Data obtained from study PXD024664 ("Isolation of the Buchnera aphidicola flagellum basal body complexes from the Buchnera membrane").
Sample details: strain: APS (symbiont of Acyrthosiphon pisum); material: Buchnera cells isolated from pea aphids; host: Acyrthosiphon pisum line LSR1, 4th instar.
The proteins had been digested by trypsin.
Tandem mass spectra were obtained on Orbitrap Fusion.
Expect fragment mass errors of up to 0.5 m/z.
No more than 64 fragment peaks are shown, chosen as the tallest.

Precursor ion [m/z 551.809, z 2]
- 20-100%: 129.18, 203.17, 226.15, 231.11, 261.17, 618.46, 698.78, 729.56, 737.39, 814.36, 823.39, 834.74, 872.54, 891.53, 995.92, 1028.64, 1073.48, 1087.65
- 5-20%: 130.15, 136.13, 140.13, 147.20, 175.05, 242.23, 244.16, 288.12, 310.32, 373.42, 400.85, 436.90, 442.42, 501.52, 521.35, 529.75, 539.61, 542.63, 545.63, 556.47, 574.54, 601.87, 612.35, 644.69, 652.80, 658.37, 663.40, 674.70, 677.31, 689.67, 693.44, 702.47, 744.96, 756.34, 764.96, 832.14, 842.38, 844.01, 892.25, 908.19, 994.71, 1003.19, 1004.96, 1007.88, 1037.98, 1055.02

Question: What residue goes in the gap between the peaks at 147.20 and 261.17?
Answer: The match is asparagine (N): gap 113.97, residue mass 114.04.

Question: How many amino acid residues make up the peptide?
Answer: Its length is 10 residues.

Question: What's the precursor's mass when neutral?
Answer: The value is 1101.603 Da, the product of (m/z − 1.00728) and 2.

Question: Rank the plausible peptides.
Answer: {"TEGLKEAINK": "very strong"}

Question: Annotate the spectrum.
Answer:
y1-H2O 129.18
y1 147.20
a2 203.17
b2 231.11
y2-NH3 244.16
y2 261.17
b3 288.12
y8^2 436.90
y9^2 501.52
b6 658.37
y6 702.47
b8 842.38
y8 872.54

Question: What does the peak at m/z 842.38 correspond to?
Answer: m/z 842.38 is b8: the first 8 residues (TEGLKEAI), charge 1+.